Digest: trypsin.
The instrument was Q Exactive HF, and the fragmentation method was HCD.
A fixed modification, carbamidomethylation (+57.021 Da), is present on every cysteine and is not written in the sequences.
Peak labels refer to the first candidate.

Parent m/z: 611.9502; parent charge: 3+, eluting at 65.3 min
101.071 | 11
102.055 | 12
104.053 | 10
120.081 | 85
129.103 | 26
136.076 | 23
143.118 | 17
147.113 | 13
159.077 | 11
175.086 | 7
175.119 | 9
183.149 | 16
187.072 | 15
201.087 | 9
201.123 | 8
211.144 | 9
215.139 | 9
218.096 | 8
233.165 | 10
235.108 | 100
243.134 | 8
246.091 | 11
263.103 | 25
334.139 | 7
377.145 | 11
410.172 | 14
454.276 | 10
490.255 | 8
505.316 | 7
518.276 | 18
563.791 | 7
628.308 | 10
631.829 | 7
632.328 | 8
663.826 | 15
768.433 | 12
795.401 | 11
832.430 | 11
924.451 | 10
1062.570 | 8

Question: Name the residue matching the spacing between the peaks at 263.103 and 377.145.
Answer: The separation is 114.042, consistent with asparagine (N) at residue mass 114.043.

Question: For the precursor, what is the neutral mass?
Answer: (m/z − 1.00728) × 3 = 1832.829 Da.

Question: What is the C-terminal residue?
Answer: Arginine, written R.

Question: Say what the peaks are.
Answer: 102.055 E immonium, 104.053 M immonium, 120.081 F immonium, 159.077 GE-28 internal, 175.119 y1, 187.072 GE internal, 201.087 AE internal, 218.096 NM-28 internal, 235.108 a2, 246.091 NM internal, 263.103 b2, 334.139 FGE internal, 377.145 b3, 454.276 y4-64, 490.255 y8^2+, 518.276 y4, 563.791 y9^2+, 628.308 y10^2+, 631.829 y11-64^2+, 632.328 y11-64^2+ iso1, 663.826 y11^2+, 768.433 y7-64, 832.430 y7, 1062.570 y9-64

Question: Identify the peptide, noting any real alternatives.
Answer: DFNMAEFFGEKPVM[Oxidation]R (99%)

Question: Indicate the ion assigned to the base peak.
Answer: The peak at m/z 235.108 is a2: the first 2 residues (DF), charge 1+, minus CO.

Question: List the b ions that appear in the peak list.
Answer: b2 and b3.

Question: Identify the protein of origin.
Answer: Uncharacterized protein LOC116306116 (LOC116306116, A0A6P8IXB5, Actinia tenebrosa), residues 354 to 368.